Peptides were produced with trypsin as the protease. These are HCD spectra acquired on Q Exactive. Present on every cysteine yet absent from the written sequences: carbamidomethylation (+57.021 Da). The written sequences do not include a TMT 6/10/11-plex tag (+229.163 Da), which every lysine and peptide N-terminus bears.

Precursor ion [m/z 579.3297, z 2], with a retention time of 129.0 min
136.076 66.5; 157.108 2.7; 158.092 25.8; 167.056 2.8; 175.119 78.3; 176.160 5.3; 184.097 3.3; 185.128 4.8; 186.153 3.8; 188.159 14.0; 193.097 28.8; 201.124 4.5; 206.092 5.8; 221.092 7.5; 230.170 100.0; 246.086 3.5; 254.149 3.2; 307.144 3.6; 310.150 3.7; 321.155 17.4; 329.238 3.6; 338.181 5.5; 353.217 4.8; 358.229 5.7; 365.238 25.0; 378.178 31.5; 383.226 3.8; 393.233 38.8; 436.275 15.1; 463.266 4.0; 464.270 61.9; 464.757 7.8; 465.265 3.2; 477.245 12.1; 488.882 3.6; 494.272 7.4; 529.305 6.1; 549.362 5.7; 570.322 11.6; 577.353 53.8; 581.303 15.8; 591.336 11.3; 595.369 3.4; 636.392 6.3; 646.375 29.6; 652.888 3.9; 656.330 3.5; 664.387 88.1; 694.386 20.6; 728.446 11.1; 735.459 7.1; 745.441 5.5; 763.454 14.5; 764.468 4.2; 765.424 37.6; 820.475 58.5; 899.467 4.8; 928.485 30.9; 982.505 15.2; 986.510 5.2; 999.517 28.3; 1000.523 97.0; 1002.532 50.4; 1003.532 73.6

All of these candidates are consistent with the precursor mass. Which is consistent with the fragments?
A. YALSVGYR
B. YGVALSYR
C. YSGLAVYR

It's A: YALSVGYR. b and y ion matches: 12 for A, 5 for B and 5 for C.

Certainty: 99%
Explained peaks:
230.170	intact tag
664.387	b4
175.119	y1
136.076	imm Y
464.270	b2
820.475	b6
577.353	b3
393.233	b1
765.424	y7
378.178	y3-NH3
646.375	b4-H2O
193.097	int GY-CO
158.092	y1-NH3
365.238	a1
694.386	y6
321.155	y2-NH3
581.303	y5
436.275	a2
763.454	b5
477.245	y4-NH3
570.322	prec-H2O++
221.092	int GY
494.272	y4
735.459	a5
636.392	a4
549.362	a3
745.441	b5-H2O
338.181	y2
185.128	int AL
201.124	int LS
157.108	y1-H2O